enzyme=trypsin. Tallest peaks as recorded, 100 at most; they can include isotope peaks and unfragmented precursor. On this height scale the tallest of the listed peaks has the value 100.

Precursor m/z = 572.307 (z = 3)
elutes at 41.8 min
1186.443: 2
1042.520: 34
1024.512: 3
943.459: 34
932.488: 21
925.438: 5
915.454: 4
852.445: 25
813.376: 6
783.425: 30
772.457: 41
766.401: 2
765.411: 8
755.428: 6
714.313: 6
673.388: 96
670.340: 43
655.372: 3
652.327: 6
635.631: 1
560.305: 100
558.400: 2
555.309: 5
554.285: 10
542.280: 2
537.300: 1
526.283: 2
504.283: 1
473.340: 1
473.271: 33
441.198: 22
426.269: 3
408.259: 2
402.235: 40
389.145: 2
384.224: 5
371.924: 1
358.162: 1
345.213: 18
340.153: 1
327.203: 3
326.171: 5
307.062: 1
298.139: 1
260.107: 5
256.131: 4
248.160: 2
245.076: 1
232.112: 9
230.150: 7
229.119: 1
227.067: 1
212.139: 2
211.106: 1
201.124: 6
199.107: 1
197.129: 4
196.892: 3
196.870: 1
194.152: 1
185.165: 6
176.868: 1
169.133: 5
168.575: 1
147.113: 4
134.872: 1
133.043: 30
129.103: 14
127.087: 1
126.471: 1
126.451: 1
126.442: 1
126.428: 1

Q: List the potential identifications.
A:
* KTPVEDIC(cam)VISAGPTK [99%]

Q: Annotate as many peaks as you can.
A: y6 560.305 | y7 673.388 | b6 670.340 | y8 772.457 | y4 402.235 | b9 1042.520 | b8 943.459 | y5 473.271 | b7 783.425 | immonium C(cam) 133.043 | int PVED 441.198 | y9 932.488 | y3 345.213 | y1-H2O 129.103 | int PVEDI 554.285 | int C(cam)V-CO 232.112 | b7-H2O 765.411 | b2 230.150 | b6-H2O 652.327 | y8-NH3 755.428 | int PVEDIC(cam) 714.313 | int IS 201.124 | y4-H2O 384.224 | b5 555.309 | int PVE 326.171 | int C(cam)V 260.107 | int PV-CO 169.133 | b8-H2O 925.438 | y1 147.113 | int PV 197.129 | y9-NH3 915.454 | int GPT 256.131 | b9-H2O 1024.512 | y7-H2O 655.372 | b3 327.203 | b4 426.269 | y2 248.160 | b4-H2O 408.259 | b7-NH3 766.401 | b2-H2O 212.139 | b5-H2O 537.300 | int VE 229.119 | int TP 199.107 | int VE-H2O 211.106 | int ED 245.076 | int EDI 358.162 | int ED-H2O 227.067

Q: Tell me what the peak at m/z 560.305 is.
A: The peak at m/z 560.305 is the ion y6, which here means the last 6 residues (SAGPTK), charge 1+.

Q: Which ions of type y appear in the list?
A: y1, y2, y3, y4, y5, y6, y7, y8 and y9.

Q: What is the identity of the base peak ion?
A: m/z 560.305 is y6: the last 6 residues (SAGPTK), charge 1+.

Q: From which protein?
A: Probable electron transfer flavoprotein subunit beta (SMACR_04787, A0A8S9A5B2), residues 122 to 137.